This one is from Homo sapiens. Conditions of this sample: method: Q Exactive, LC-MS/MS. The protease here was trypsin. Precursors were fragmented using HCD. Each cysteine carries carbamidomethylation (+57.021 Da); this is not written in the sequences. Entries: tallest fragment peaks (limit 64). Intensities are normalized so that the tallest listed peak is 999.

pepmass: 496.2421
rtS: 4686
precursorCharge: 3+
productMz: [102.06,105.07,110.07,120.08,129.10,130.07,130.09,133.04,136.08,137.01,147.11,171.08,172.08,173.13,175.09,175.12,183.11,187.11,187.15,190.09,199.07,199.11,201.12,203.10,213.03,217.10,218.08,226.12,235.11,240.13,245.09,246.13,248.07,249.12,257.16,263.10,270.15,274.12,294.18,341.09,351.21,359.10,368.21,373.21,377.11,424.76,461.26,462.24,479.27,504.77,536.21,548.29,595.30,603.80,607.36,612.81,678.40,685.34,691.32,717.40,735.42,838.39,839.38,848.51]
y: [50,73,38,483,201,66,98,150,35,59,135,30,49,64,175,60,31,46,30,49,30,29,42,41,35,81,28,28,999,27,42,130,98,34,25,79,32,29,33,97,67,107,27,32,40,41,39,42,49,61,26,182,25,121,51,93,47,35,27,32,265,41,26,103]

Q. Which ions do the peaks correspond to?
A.
y1 +K: 147.11
y2 +F: 294.18
y3 +G: 351.21
y4 +Q: 479.27
y4++: 240.13
y5 +K: 607.36
y6 +A: 678.40
y7 +G: 735.42
y7++: 368.21
y8 +L: 848.51
y8++: 424.76
y9++ +C: 504.77
y10++ +S: 548.29
y11++ +E: 612.81
b2 +DF: 263.10
y1-H2O: 129.10
y1-NH3: 130.09
y4-H2O: 461.26
y4-NH3: 462.24
y11-H2O++: 603.80
b2-H2O: 245.09
a2: 235.11
internal CL-CO: 246.13
internal SC: 248.07
internal KQ: 257.16
internal CL: 274.12
internal ESC-H2O: 359.10
internal ESC: 377.11
imm(E): 102.06
imm(F): 120.08
imm(C(cam)): 133.04

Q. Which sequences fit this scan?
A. DFESCLGAKQGFK (99%)

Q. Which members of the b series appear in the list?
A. b2.

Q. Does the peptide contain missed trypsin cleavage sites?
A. 1 in total, after K9.

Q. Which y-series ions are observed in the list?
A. y1, y2, y3, y4, y5, y6, y7, y8, y9, y10 and y11.

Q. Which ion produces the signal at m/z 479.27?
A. m/z 479.27 is assigned as y4, that is, the last 4 residues (QGFK), charge 1+.